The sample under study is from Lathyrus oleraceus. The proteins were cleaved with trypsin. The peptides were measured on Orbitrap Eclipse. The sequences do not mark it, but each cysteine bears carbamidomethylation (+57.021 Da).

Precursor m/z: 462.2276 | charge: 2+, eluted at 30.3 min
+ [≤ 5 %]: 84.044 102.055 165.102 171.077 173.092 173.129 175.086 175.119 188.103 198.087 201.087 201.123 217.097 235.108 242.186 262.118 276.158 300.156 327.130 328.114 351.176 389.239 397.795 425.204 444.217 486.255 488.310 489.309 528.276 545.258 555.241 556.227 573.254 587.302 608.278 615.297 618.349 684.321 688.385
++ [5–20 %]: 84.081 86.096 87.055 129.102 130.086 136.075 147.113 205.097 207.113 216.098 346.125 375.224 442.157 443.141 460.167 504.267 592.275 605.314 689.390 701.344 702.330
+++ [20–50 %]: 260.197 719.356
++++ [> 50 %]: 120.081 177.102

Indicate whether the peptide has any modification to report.
Negative.

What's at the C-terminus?
It is lysine (K).

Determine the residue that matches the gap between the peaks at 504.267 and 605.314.
With a residue mass of 101.048, threonine (T) matches the gap of 101.047.

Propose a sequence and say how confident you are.
GFNTEDLK (99%)

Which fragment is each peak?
{"147.113": "y1", "260.197": "y2", "375.224": "y3", "504.267": "y4", "605.314": "y5", "719.356": "y6", "205.097": "b2", "129.102": "y1-H2O", "130.086": "y1-NH3", "242.186": "y2-H2O", "486.255": "y4-H2O", "587.302": "y5-H2O", "701.344": "y6-H2O", "702.330": "y6-NH3", "351.176": "y6-H2O^2", "425.204": "y7-NH3^2", "177.102": "a2", "188.103": "internal-NT-CO", "198.087": "internal-NT-H2O", "216.098": "internal-NT", "262.118": "internal-FN", "328.114": "internal-TED-H2O", "346.125": "internal-TED", "460.167": "internal-NTED", "84.044": "imm. E-H2O", "84.081": "imm. K-NH3", "86.096": "imm. L/I", "87.055": "imm. N", "102.055": "imm. E", "120.081": "imm. F"}

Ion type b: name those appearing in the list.
b2.

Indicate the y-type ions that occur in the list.
y1, y2, y3, y4, y5 and y6.

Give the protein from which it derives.
Protein SUPPRESSOR OF QUENCHING 1 (KIW84_030628, A0A9D4XT53, Pisum sativum), residues 134 to 141.